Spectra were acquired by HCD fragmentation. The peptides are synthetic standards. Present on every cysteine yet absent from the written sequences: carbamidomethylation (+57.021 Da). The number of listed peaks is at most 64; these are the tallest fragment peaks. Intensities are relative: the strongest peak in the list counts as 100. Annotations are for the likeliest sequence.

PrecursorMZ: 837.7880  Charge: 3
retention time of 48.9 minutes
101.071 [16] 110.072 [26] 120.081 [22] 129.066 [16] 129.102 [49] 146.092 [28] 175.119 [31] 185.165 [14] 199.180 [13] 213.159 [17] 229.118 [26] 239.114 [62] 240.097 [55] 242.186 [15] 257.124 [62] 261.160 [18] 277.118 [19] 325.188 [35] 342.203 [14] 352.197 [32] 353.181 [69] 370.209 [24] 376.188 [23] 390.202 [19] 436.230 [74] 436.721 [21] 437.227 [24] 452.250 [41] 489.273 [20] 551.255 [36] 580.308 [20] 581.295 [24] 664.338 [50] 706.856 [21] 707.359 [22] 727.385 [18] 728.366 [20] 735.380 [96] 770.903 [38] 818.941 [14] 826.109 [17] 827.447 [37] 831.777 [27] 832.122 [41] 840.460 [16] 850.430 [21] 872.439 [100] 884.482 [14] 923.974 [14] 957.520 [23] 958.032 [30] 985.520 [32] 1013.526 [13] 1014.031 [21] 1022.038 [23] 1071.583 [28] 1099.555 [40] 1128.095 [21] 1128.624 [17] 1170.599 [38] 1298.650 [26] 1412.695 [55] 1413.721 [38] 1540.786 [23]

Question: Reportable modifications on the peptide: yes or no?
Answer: No, none to report.

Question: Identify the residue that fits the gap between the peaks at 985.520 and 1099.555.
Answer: Delta = 114.035; match: asparagine (N) (residue mass 114.043).

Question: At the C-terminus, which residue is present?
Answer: Residue: arginine (R).

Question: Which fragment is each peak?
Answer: 101.07 -> a(1), 110.07 -> Imm-H, 120.08 -> Imm-F, 175.12 -> y(1), 185.17 -> int(IV-CO), 213.16 -> int(IV), 229.12 -> int(VE), 239.11 -> b(2)-H2O, 240.10 -> b(2)-NH3, 242.19 -> int(LK), 257.12 -> b(2), 261.16 -> int(FL), 277.12 -> int(EF), 342.20 -> int(IVE), 352.20 -> b(3)-H2O, 353.18 -> b(3)-NH3, 370.21 -> b(3), 376.19 -> int(VEF), 390.20 -> int(EFL), 436.23 -> y(3), 436.72 -> y(7)^2+, 452.25 -> b(4)-NH3, 489.27 -> int(IVEF), 551.26 -> y(4), 580.31 -> b(5)-H2O, 581.30 -> b(5)-NH3, 664.34 -> y(5), 706.86 -> y(12)^2+, 707.36 -> y(12)^2+ M+1, 727.39 -> b(6)-H2O, 728.37 -> b(6)-NH3, 735.38 -> y(6), 770.90 -> y(13)^2+, 818.94 -> y(14)-NH3^2+, 827.45 -> y(14)^2+, 831.78 -> precursor-H2O^3+, 832.12 -> precursor-NH3^3+, 840.46 -> b(7)-H2O, 872.44 -> y(7), 957.52 -> y(16)^2+, 985.52 -> y(8), 1013.53 -> y(17)-NH3^2+, 1014.03 -> y(17)-NH3^2+ M+1, 1022.04 -> y(17)^2+, 1071.58 -> y(18)^2+, 1099.56 -> y(9), 1170.60 -> y(10), 1298.65 -> y(11), 1412.70 -> y(12), 1540.79 -> y(13)

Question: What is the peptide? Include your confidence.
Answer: QQIVEFLLKNQANLHAIDNFR - 0.99

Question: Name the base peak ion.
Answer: m/z: 872.439 | Ion: y(7) | Description: the last 7 residues (HAIDNFR), charge 1+

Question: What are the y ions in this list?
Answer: y1, y3, y4, y5, y6, y7, y8, y9, y10, y11, y12, y13, y14, y16, y17 and y18.

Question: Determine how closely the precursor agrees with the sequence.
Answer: Using the theoretical m/z of 837.7871, one obtains an error of +1.1 ppm.

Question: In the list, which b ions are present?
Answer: b2 and b3.